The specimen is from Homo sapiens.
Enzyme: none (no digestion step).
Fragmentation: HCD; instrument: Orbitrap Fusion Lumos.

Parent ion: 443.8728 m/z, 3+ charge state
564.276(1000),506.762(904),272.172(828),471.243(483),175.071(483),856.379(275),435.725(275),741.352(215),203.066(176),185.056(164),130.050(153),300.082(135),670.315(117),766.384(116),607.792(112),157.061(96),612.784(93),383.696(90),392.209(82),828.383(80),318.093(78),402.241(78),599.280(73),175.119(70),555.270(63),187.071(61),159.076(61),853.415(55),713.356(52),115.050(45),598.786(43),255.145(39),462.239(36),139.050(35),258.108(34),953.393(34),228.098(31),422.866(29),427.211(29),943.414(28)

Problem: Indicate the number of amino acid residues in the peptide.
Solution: 12 amino acid residues.

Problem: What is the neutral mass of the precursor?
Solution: 1328.597 Da, found by subtracting 1.00728 from the m/z and multiplying the difference by 3.

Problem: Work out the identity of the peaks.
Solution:
- y1 +R, 175.12
- y2 +P, 272.17
- y6^2+, 392.21
- y7^2+ +S, 435.73
- y8^2+ +A, 471.24
- y9^2+ +A, 506.76
- y10^2+ +D, 564.28
- y11^2+ +S, 607.79
- b2 +DS, 203.07
- b3 +D, 318.09
- y2-NH3, 255.15
- y6-NH3, 766.38
- y6-NH3^2+, 383.70
- y7-NH3, 853.42
- y7-NH3^2+, 427.21
- y8-H2O^2+, 462.24
- y10-H2O^2+, 555.27
- y11-H2O^2+, 598.79
- y11-NH3^2+, 599.28
- b2-H2O, 185.06
- b3-H2O, 300.08
- a2, 175.07
- int(AS), 159.08
- int(DA), 187.07
- int(DAA), 258.11

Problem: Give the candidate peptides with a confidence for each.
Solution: DSDAASPREEPR, high, 99%

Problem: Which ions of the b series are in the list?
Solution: b2 and b3.

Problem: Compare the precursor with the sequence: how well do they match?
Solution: The error is +0.7 ppm relative to the theoretical m/z of 443.8725.